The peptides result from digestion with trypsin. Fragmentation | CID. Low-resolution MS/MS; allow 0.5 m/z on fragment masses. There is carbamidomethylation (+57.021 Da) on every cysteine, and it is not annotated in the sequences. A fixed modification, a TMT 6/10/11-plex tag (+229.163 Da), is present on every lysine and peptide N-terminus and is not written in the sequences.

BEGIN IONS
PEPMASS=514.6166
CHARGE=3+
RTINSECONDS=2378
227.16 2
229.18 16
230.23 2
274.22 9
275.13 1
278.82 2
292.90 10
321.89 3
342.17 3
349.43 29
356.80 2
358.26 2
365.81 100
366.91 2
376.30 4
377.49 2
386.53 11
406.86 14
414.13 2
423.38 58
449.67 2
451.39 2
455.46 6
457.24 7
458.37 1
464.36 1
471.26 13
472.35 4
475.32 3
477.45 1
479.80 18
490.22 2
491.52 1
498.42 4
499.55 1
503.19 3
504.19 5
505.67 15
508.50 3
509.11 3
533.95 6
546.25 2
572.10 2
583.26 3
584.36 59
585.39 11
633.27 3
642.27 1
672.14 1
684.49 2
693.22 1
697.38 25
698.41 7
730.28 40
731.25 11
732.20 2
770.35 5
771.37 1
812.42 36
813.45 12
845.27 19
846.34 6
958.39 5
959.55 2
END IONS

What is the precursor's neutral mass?
Neutral mass = 3 × (m/z − 1.00728) = 1540.828 Da.

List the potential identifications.
QLLIDPEDDVR (confidence 0.99)

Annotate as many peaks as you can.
{"365.81": "y6++", "584.36": "b3+", "423.38": "y7++", "730.28": "y6+", "812.42": "b5+", "349.43": "b4++", "697.38": "b4+", "845.27": "y7+", "479.80": "y8++", "406.86": "b5++", "471.26": "b2+", "813.45": "b5+ M+1", "585.39": "b3+ M+1", "731.25": "y6+ M+1", "292.90": "b3++", "274.22": "y2+", "698.41": "b4+ M+1", "455.46": "b6++", "846.34": "y7+ M+1", "504.19": "y4+", "958.39": "y8+", "472.35": "b2+ M+1", "633.27": "y5+", "959.55": "y8+ M+1"}

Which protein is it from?
Cadherin-2 (CDH2, P19022), residues 757 to 767; it is shared, with other genes numbering 1.